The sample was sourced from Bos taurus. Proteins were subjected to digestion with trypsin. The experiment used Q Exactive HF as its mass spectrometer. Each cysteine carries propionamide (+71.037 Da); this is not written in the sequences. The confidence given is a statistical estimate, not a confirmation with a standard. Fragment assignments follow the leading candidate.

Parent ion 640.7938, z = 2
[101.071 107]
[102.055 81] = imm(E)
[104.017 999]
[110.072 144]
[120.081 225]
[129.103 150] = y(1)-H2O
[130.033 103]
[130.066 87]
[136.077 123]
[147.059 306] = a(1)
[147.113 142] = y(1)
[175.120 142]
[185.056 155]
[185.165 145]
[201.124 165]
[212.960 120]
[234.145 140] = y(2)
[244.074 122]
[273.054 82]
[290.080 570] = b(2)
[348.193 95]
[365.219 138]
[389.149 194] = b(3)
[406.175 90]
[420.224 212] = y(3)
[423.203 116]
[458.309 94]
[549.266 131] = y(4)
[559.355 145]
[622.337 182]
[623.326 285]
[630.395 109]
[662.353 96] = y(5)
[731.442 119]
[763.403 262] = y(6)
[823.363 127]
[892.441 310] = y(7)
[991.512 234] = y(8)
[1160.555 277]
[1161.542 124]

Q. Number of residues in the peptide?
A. 10 residues.

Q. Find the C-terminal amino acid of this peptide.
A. Lysine, i.e. K.

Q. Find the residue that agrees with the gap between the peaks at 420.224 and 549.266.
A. Gap of 129.042 observed, consistent with residue mass 129.043 for glutamate (E).

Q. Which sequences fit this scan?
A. CDVETLEWSK [firm, 99%]

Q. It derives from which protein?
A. Acyl-CoA synthetase short-chain family member 3, mitochondrial (ACSS3, A7MB45), residues 427 to 436.

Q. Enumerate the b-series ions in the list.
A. b2 and b3.

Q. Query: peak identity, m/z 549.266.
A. At m/z 549.266 the ion is y(4), which denotes the last 4 residues (EWSK), charge 1+.

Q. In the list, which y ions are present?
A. y1, y2, y3, y4, y5, y6, y7 and y8.